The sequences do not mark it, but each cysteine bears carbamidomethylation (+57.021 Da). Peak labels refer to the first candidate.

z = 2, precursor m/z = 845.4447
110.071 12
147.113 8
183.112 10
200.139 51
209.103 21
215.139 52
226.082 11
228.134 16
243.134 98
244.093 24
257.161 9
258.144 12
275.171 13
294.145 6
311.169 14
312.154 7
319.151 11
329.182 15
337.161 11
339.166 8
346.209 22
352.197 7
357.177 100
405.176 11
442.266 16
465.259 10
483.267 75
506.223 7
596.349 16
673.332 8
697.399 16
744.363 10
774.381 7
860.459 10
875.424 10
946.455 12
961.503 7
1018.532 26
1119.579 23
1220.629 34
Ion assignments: 147.113 y1 +K; 275.171 y2 +Q; 346.209 y3 +A; 483.267 y4 +H; 596.349 y5 +I; 697.399 y6 +T; 860.459 y7 +Y; 961.503 y8 +T; 1018.532 y9 +G; 1119.579 y10 +T; 1220.629 y11 +T; 243.134 b2 +LE; 357.177 b3 +N; 257.161 y2-H2O; 258.144 y2-NH3; 465.259 y4-H2O; 339.166 b3-H2O; 215.139 a2; 329.182 a3; 200.139 int. NI-CO; 209.103 int. HA; 226.082 int. EN-H2O; 228.134 int. NI; 244.093 int. EN; 337.161 int. HAQ; 352.197 int. TIH; 110.071 immonium H
Possible sequences:
1. LENITTGTYTIHAQK (confident)
Modified residues: none
Share of listed intensity explained: 84%
Cleavages seen: 13 of 14

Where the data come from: Conditions of this sample: run type: standard. Fragmentation: HCD. Material: synthetic peptides.